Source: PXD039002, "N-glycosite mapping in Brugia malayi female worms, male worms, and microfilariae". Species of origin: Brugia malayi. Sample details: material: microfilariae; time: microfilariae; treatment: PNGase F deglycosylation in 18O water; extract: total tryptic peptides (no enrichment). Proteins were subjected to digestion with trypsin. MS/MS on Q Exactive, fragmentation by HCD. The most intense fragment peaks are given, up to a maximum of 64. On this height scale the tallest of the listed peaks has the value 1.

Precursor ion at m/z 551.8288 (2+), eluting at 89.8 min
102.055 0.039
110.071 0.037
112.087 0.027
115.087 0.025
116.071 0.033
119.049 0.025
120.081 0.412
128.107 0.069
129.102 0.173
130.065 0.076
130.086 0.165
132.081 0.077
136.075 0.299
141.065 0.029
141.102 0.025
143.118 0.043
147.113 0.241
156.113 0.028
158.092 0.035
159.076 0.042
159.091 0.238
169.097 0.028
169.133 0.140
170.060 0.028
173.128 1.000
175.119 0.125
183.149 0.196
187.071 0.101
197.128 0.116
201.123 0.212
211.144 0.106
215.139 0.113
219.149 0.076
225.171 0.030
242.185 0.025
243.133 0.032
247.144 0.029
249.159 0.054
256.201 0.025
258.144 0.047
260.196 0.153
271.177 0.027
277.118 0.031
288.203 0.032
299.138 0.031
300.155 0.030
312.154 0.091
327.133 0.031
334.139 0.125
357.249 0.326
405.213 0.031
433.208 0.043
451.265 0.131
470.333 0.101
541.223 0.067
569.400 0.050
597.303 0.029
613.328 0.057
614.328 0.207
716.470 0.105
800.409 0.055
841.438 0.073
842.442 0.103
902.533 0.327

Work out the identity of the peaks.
{"y1+": 147.113, "y2+": 260.196, "y3+": 357.249, "y4+": 470.333, "y5+": 569.400, "y6+": 716.470, "y8+": 902.533, "b2+": 201.123, "b3+": 258.144, "y1-H2O+": 129.102, "y1-NH3+": 130.086, "y2-H2O+": 242.185, "a2+": 173.128, "int. GE-CO": 159.076, "int. LP-CO": 183.149, "int. GE": 187.071, "int. LP": 211.144, "int. FV-CO": 219.149, "int. FV": 247.144, "int. EF": 277.118, "int. LGE": 300.155, "int. GEF": 334.139, "int. GEFV": 433.208, "imm(E)": 102.055, "imm(F)": 120.081}

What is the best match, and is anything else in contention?
1. SLGEFVLPLK | confident

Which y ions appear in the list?
y1, y2, y3, y4, y5, y6 and y8.

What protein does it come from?
C2 domain containing protein (Bm1_28640, A0A8L7TAJ3), residues 499 to 508; the same sequence is also encoded elsewhere (other genes: 1).

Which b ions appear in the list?
b2 and b3.